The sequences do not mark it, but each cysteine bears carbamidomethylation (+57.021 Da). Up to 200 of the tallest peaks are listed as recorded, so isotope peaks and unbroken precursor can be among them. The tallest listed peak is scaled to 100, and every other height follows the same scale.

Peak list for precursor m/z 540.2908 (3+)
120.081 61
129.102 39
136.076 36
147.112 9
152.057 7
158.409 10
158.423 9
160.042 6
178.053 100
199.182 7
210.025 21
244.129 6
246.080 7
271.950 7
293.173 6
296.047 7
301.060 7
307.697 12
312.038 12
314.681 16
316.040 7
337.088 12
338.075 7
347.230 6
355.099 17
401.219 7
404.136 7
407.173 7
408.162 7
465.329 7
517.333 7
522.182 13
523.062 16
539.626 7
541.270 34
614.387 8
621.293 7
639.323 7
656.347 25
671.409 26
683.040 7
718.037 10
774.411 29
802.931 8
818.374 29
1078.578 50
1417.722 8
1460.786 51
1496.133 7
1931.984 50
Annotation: 147.112 = y1, 347.230 = y3, 517.333 = y5, 614.387 = y6, 307.697 = y6++, 671.409 = y7, 1460.786 = y14, 774.411 = y15++, 656.347 = b7, 129.102 = y1-H2O, 639.323 = b7-NH3, 136.076 = imm(Y)
Peptide matches:
1. ASNGRGIYEGPGISIK (near certain, 99%)
PTMs: none | Molecular formula: C70H115N21O23 | Backbone bonds with an ion: 8 of 15 | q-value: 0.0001 | Source protein: Bifunctional protein PutA (putA, P09546) | Species: Escherichia coli

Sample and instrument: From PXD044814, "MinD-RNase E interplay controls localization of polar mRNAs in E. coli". Taxon: Escherichia coli. Sample conditions: strain: chi1488 (minicell-producing); material: minicells (cell poles); extract: anti-GFP pull-down of MS2-GFP-bound RNA, on-bead tryptic digest. The protein sample was treated with trypsin for digestion. Which instrument? Q Exactive Plus. Processing: isotope clusters collapsed and converted to charge 1; other peaks left as measured.